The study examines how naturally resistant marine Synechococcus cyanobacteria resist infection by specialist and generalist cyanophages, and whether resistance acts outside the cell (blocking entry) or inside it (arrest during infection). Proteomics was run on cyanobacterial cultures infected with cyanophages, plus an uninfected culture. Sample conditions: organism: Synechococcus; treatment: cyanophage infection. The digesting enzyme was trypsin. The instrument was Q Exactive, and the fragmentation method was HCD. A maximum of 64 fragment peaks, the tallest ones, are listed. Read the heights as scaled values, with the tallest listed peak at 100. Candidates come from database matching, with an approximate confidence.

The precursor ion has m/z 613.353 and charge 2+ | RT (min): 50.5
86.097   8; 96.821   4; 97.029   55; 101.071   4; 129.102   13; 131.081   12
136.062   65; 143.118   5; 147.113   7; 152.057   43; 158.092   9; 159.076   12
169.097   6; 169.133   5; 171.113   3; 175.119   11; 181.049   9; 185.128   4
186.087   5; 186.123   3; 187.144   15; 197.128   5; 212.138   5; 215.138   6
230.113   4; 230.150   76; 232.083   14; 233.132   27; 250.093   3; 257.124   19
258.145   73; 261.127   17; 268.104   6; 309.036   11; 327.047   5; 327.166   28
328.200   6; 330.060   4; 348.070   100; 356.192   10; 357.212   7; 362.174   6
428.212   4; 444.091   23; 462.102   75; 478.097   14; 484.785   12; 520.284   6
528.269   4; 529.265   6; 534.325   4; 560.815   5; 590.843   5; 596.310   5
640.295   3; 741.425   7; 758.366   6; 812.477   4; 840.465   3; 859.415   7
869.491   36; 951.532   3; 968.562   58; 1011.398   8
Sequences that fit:
* (+57.02)-TVVGANNRPLK (tentative)
Assignments:
y1	147.113
y6	741.425
y7	812.477
y8	869.491
y9	968.562
y9^2	484.785
y10^2	534.325
b1	159.076
b2	258.145
b3	357.212
y1-H2O	129.102
y9-NH3	951.532
a1	131.081
a2	230.150
imm(L/I)	86.097